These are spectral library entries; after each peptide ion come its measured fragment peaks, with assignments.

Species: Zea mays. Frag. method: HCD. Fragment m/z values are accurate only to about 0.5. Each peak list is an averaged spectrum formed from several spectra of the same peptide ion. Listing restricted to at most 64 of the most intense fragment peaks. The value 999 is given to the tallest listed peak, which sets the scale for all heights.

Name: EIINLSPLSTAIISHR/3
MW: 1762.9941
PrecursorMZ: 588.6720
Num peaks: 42
155.09 36
170.15 69
184.21 24
185.14 93
197.16 239
200.20 182 y3++
201.16 83
211.16 214
215.18 884 a2+
228.20 655
229.19 56
243.17 250 b2+
267.22 28
280.20 120
310.26 50
315.21 96
338.23 108 b3-H2O+
340.32 31
363.26 36
425.33 36
428.32 53
499.40 61 y9++
536.27 38
539.03 180 y10-H2O++
591.50 448 y11++
625.49 424 y5+
626.45 79 y5+ isotope
636.50 27
696.54 419 y6+
697.52 101 y6+ isotope
761.62 63 y14++
766.84 38
797.55 338 y7+
798.56 91 y7+ isotope
884.61 828 y8+
885.62 224 y8+ isotope
997.70 233 y9+
1094.71 999 y10+
1181.79 268 y11+
1182.80 89 y11+ isotope
1183.77 19
1294.88 47 y12+
Est. probability: 0.99

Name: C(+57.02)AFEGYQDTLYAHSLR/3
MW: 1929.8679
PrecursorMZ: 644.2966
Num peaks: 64
129.28 282
133.79 239
135.95 999
137.09 165
141.17 225
147.17 222
157.07 159
159.03 173
175.20 276 y1+
187.10 324
204.09 660 a2+
232.12 379 b2+
244.20 157
249.19 416
277.26 216
285.19 148
311.21 171
334.23 144
375.29 227 y3+
379.26 366 b3+
418.56 144
453.32 191
470.46 151
487.31 266
507.34 187
512.34 299 y4+
524.43 323
529.41 177
559.57 165
560.39 162
562.47 149
565.47 198
583.39 539 y5+
584.43 160 y5+ isotope
585.46 157
593.48 246 b10++ or y10-H2O++
635.61 185
637.40 145
662.13 197
663.03 280
712.55 151 y12++
714.36 163
746.48 805 y6+
747.51 237 y6+ isotope
754.75 160
762.45 148
767.58 146
795.50 201
829.50 340
844.86 288
859.59 357 y7+
879.58 148
918.63 154
957.51 268
958.66 148
960.63 312 y8+
1010.52 263
1011.56 232
1013.49 183
1040.49 168
1058.59 405
1075.62 430 y9+
1076.66 167 y9+ isotope
1203.68 218 y10+
Est. probability: 0.99